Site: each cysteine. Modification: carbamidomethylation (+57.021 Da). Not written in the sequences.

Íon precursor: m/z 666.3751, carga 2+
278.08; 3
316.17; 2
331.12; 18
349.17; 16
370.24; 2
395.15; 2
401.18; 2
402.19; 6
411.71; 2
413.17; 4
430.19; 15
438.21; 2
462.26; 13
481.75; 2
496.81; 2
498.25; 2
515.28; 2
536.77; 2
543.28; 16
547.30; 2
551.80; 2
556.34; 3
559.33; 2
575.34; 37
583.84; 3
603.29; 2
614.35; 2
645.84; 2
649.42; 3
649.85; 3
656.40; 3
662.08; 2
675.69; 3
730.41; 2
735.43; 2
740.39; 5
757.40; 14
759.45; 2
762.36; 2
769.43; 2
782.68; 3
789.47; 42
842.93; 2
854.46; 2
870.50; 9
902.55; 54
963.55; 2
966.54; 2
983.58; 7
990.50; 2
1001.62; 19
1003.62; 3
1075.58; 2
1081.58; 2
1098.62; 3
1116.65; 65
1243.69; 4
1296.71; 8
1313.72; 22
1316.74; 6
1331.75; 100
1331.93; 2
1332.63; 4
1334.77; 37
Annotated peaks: 349.17 (y3), 462.26 (y4), 575.34 (y5), 789.47 (y6), 902.55 (y7), 1001.62 (y8), 1116.65 (y9), 331.12 (b3), 430.19 (b4), 543.28 (b5), 757.40 (b6), 870.50 (b7), 983.58 (b8), 1098.62 (b9), 614.35 (y10-NH3²⁺), 413.17 (b4-NH3), 740.39 (b6-NH3), 966.54 (b8-NH3), 1081.58 (b9-NH3), 515.28 (a5), 1331.75 (precursor)
Match: SQDVLK[hydroxyisobutyryl]LLDSK
How sure: highly likely, 90%
Chemical formula: C58H102N14O21
Precursor error: +0.9 ppm
Backbone bonds with an ion: 8 of 10
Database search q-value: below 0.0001
Species: Mus musculus
Precursor neutral mass: 1330.736 Da

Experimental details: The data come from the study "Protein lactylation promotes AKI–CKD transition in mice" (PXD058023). Species: Mus musculus. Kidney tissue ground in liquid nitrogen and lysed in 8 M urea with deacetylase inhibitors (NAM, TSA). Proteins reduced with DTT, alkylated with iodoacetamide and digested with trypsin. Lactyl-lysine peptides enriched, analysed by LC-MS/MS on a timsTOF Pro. The sample: material: kidney. The digest was prepared with trypsin. The measurements were made on timsTOF Pro. Processing: isotope clusters collapsed and converted to charge 1; other peaks left as measured.